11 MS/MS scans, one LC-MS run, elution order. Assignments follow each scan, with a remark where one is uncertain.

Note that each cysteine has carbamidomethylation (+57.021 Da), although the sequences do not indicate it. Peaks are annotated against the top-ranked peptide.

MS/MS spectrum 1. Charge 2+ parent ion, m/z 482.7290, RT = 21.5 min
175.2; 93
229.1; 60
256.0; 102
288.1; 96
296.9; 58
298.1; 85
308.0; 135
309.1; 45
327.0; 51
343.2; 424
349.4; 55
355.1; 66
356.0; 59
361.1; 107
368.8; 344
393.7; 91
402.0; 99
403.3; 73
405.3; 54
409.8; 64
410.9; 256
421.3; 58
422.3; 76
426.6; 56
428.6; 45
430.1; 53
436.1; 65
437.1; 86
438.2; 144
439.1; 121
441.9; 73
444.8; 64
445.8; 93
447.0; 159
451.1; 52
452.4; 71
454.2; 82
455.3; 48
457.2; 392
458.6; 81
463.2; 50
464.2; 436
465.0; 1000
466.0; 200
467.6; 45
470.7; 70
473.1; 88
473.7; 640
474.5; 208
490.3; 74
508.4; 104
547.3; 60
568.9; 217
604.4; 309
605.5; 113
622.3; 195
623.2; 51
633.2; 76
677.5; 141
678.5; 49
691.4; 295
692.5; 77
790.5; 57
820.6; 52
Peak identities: [(175.2, "y1"), (343.2, "y3"), (457.2, "y4"), (604.4, "y5"), (691.4, "y6"), (410.9, "y7²⁺"), (454.2, "y8²⁺"), (361.1, "b4"), (622.3, "b6"), (790.5, "b8"), (473.7, "precursor-H2O²⁺"), (605.5, "y5+i"), (623.2, "b6+i"), (692.5, "y6+i")]
Peptide matches: {"GSESFNPAR": "good, 95%"}
Modified residues: none
Backbone bonds with an ion: 7 of 8

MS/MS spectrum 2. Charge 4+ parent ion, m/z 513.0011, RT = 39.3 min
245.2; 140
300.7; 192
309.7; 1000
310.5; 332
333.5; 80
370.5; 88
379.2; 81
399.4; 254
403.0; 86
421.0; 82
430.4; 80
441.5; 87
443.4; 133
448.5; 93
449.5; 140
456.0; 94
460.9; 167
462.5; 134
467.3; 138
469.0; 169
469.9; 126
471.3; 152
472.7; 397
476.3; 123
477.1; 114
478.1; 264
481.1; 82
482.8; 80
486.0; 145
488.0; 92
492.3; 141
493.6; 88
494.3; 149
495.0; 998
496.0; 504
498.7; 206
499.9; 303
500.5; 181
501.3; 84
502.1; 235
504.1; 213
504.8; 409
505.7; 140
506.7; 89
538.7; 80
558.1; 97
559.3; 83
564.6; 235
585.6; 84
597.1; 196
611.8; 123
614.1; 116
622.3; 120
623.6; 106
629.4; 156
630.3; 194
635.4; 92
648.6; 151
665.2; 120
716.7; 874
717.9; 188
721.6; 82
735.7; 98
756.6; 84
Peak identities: [(309.7, "y5²⁺"), (499.9, "y9²⁺"), (756.6, "y14²⁺"), (504.8, "y14³⁺"), (716.7, "b13²⁺")]
Peptide matches: {"YPNYAITVEGHADERGTR": "good, 95%"}
Modified residues: none
Backbone bonds with an ion: 3 of 17

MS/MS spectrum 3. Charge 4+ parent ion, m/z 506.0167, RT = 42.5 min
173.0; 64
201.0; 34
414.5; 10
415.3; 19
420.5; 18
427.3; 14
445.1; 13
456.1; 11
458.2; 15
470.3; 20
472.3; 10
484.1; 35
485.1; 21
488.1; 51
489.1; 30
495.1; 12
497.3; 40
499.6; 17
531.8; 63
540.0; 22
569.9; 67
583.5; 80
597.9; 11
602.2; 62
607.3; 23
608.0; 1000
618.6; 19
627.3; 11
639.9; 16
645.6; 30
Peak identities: [(540.0, "y8²⁺"), (583.5, "y9²⁺"), (608.0, "y15³⁺"), (201.0, "b2"), (173.0, "a2")]
Peptide matches: {"SLNDGQKISYEIVQDRR": "good, 95%"}
Modified residues: none
Backbone bonds with an ion: 3 of 16

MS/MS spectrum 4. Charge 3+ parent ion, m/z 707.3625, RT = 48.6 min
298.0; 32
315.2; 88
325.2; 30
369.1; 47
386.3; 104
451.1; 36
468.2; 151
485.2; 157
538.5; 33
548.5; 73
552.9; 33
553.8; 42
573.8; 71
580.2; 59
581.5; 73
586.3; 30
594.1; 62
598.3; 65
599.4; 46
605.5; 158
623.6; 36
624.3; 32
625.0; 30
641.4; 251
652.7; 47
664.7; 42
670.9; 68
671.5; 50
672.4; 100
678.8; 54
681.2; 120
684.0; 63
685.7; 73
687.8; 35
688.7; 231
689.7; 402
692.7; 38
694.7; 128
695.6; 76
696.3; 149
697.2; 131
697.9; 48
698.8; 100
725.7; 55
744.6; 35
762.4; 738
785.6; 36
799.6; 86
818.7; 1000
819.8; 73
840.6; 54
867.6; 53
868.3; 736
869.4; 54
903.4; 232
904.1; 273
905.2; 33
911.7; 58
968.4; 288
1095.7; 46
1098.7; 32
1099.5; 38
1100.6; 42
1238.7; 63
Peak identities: [(1095.7, "y9"), (548.5, "y9²⁺"), (605.5, "y10²⁺"), (762.4, "y13²⁺"), (818.7, "y14²⁺"), (868.3, "y15²⁺"), (903.4, "y16²⁺"), (968.4, "y17²⁺"), (315.2, "b3"), (386.3, "b4"), (485.2, "b5"), (598.3, "b6"), (840.6, "b8"), (911.7, "b9"), (696.3, "y12-H2O²⁺"), (468.2, "b5-NH3")]
Peptide matches: {"ANEAVILEANPNYYGEKPK": "good, 90%"}
Modified residues: none
Backbone bonds with an ion: 8 of 18

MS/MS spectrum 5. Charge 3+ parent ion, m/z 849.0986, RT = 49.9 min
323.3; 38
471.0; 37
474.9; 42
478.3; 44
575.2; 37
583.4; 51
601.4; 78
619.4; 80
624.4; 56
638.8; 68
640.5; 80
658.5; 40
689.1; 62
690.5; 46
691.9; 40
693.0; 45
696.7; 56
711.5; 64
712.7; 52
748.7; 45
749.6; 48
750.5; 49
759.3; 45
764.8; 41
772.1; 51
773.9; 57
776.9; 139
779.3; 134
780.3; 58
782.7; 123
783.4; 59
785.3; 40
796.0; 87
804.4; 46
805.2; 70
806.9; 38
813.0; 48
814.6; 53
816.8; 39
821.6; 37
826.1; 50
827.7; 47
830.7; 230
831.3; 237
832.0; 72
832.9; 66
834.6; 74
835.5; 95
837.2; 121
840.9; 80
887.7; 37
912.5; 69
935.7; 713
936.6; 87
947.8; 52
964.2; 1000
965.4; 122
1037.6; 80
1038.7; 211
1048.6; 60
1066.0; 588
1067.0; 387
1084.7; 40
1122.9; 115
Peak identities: [(638.8, "y12²⁺"), (779.3, "y15²⁺"), (935.7, "y18²⁺"), (964.2, "y19²⁺"), (1037.6, "y20²⁺"), (1066.0, "y21²⁺"), (1122.9, "y22²⁺"), (782.7, "y23³⁺"), (619.4, "b6"), (601.4, "b6-H2O")]
Peptide matches: {"ISTLGFGPSQPIASNATSDGRAQNR": "good, 90%"}
Modified residues: none
Backbone bonds with an ion: 8 of 24

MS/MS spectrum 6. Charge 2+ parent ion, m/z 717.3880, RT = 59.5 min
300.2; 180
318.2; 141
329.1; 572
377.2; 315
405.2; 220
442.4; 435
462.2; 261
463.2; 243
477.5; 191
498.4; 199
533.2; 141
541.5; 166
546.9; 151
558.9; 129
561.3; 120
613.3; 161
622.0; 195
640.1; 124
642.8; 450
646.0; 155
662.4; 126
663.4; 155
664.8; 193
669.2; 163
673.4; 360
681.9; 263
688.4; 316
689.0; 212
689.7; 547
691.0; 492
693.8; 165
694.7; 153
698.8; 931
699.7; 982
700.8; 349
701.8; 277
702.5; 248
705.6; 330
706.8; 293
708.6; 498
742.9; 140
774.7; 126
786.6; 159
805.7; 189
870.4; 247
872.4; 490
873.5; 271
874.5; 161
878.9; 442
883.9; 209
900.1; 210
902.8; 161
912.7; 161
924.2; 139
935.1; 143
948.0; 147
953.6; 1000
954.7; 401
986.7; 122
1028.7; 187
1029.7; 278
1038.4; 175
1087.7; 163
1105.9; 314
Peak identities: [(329.1, "y3"), (442.4, "y4"), (541.5, "y5"), (953.6, "y9"), (477.5, "y9²⁺"), (558.9, "y10²⁺"), (318.2, "b3"), (300.2, "b3-H2O"), (673.4, "b6-H2O"), (708.6, "precursor-H2O²⁺"), (954.7, "y9+i")]
Peptide matches: {"TSEYPLTTVLPGR": "good, 85%"}
Modified residues: none
Backbone bonds with an ion: 5 of 12

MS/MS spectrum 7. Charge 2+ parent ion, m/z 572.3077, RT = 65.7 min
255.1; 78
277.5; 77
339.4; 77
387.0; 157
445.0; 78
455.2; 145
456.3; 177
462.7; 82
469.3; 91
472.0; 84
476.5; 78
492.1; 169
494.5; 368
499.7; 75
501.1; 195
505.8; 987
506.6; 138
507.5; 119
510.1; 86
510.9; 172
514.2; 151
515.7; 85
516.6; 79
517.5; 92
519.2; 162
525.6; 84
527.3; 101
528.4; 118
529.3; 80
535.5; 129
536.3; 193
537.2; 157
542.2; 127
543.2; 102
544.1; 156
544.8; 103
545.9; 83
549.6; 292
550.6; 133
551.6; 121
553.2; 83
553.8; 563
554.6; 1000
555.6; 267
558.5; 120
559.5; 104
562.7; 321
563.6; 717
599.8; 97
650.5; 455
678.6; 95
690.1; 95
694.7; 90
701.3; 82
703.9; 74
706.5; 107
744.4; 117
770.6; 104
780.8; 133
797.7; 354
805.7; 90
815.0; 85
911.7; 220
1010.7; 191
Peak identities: [(494.5, "y4"), (805.7, "y7"), (339.4, "b3"), (549.6, "b5"), (650.5, "b6"), (797.7, "b7"), (911.7, "b8"), (1010.7, "b9"), (505.8, "b9²⁺"), (476.5, "y4-H2O"), (563.6, "precursor-H2O²⁺"), (550.6, "b5+i")]
Peptide matches: {"[-17.0265]-QVKPLTFNVD": "fair, 70%"}

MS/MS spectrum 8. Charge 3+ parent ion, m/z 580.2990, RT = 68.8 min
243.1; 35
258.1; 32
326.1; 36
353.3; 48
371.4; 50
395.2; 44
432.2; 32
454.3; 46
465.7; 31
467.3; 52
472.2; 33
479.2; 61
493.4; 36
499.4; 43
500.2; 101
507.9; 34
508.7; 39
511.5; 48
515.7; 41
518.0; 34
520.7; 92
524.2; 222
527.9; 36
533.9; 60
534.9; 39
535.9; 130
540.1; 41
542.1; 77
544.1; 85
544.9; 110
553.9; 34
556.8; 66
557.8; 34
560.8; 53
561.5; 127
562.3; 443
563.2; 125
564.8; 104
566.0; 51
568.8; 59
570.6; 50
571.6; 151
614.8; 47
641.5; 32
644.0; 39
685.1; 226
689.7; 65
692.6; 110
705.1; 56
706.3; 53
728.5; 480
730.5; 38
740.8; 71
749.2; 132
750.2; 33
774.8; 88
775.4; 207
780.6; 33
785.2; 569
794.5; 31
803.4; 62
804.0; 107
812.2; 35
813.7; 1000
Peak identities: [(685.1, "y12²⁺"), (728.5, "y13²⁺"), (813.7, "y15²⁺"), (774.8, "b14²⁺"), (785.2, "y14²⁺ or y7")]
Peptide matches: {"IGISPDGKWKFFTAGD": "good, 90%"}
Modified residues: none
Backbone bonds with an ion: 4 of 15

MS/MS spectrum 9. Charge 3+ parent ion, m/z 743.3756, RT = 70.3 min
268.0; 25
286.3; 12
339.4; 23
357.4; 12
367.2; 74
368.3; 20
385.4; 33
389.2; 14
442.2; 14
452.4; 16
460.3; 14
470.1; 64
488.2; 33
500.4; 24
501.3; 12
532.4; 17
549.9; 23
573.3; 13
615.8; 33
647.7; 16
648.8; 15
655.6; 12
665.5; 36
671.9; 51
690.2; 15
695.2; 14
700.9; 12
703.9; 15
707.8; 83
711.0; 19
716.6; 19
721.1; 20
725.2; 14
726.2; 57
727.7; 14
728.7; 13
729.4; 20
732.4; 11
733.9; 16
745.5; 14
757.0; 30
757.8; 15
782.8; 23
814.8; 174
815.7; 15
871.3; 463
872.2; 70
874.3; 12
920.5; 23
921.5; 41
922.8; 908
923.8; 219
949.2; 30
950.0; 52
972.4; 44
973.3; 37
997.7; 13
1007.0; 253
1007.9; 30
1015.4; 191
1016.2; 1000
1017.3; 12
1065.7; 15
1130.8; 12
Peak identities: [(665.5, "y5"), (922.8, "y14²⁺"), (972.4, "y15²⁺"), (1015.4, "y16²⁺"), (385.4, "b4"), (782.8, "b13²⁺"), (1007.0, "y16-H2O²⁺ or y16-NH3²⁺")]
Peptide matches: {"VVSVPCFELFKEQPETYR": "tentative, 45%"}

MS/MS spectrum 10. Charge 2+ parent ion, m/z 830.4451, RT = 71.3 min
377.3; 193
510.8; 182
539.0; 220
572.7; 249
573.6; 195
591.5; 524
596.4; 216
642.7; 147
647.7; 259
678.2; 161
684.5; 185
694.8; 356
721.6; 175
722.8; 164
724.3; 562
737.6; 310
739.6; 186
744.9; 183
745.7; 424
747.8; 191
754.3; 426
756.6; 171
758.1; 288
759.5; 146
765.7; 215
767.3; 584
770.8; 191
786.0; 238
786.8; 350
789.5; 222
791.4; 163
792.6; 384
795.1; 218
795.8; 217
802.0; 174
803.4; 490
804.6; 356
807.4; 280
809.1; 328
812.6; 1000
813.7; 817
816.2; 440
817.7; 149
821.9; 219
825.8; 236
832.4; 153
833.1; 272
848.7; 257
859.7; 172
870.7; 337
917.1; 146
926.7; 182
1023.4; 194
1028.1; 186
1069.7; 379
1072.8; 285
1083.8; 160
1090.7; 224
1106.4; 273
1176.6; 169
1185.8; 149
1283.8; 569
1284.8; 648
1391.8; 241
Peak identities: [(377.3, "y4"), (591.5, "y6"), (791.4, "y8"), (1176.6, "y12"), (684.5, "b7"), (1069.7, "b11"), (1283.8, "b13"), (821.9, "precursor-H2O²⁺")]
Peptide matches: {"AVVTLAEGQSIDVSTGL": "speculative, 25%"}

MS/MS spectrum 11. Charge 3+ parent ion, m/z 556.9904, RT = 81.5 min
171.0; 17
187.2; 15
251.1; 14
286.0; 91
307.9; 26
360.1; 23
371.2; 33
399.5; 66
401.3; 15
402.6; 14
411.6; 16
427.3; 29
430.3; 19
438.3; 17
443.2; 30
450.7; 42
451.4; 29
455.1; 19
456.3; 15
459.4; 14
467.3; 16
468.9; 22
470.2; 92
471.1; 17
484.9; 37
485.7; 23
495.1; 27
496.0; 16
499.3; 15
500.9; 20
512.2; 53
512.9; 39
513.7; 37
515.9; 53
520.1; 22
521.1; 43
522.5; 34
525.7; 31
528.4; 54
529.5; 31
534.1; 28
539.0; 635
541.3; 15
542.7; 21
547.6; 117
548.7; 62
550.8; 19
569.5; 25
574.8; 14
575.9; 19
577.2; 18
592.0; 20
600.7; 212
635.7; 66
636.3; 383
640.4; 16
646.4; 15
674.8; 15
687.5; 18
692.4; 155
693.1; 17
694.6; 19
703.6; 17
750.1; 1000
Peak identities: [(450.7, "y8²⁺"), (600.7, "y11²⁺"), (636.3, "y12²⁺"), (692.4, "y13²⁺"), (750.1, "y14²⁺"), (286.0, "b3"), (470.2, "b5"), (569.5, "b6"), (471.1, "b5+i")]
Peptide matches: {"GIDLAVAEVVKDLQAK": "firm, 98%"}
Modified residues: none
Backbone bonds with an ion: 6 of 15

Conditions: The protease used was trypsin. The mass spectrometer was LTQ Orbitrap Elite. The fragment scans are low resolution (about ±0.5 m/z).